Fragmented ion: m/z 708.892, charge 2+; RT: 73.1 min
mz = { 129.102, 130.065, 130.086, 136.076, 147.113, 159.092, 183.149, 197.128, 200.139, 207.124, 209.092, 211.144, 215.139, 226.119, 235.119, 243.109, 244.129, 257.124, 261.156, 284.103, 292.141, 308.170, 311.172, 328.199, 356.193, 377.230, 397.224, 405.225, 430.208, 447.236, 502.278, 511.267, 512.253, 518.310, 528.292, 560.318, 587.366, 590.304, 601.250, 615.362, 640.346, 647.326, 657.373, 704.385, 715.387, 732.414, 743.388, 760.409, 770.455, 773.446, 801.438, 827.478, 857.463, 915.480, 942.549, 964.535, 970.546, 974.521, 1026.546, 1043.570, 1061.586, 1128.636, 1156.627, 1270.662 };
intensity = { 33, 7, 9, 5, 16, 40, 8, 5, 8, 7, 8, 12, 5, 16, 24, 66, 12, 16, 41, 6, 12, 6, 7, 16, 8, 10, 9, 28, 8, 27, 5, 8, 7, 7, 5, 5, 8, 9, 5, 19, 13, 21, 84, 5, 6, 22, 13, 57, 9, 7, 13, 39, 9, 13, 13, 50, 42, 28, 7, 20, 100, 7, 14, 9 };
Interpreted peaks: 147.113 = y1, 261.156 = y2, 447.236 = y3, 560.318 = y4, 657.373 = y5, 770.455 = y6, 827.478 = y7, 964.535 = y8, 1061.586 = y9, 243.109 = b3, 356.193 = b4, 590.304 = b6, 647.326 = b7, 760.409 = b8, 857.463 = b9, 970.546 = b10, 1156.627 = b11, 1270.662 = b12, 129.102 = y1-H2O, 130.086 = y1-NH3, 244.129 = y2-NH3, 430.208 = y3-NH3, 640.346 = y5-NH3, 743.388 = b8-NH3, 328.199 = a4, 732.414 = a8, 942.549 = a10, 1128.636 = a11, 183.149 = int LP-CO, 207.124 = int PH-CO, 211.144 = int LP, 235.119 = int PH, 292.141 = int PHG, 308.170 = int HGL, 397.224 = int PLW, 405.225 = int LPHG, 502.278 = int PHGLP, 511.267 = int PLWN, 615.362 = int PHGLPL, 159.092 = Imm-W
Candidate sequences:
  GANLPHGLPLWNK	confident
Calculated mass: 1415.7674 Da
Bond coverage: 10 of 12
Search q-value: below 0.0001
Residues whose order the peaks leave open: G1-N3

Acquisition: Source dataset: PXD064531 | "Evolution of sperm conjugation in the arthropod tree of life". Experimental condition: organism: Cuerna striata; material: spermatostyles (pooled from several males); extract: SDS-PAGE gel slice, in-gel tryptic digest; fraction: gel slice 2. The proteins underwent trypsin digestion. Acquired on Orbitrap Fusion Lumos.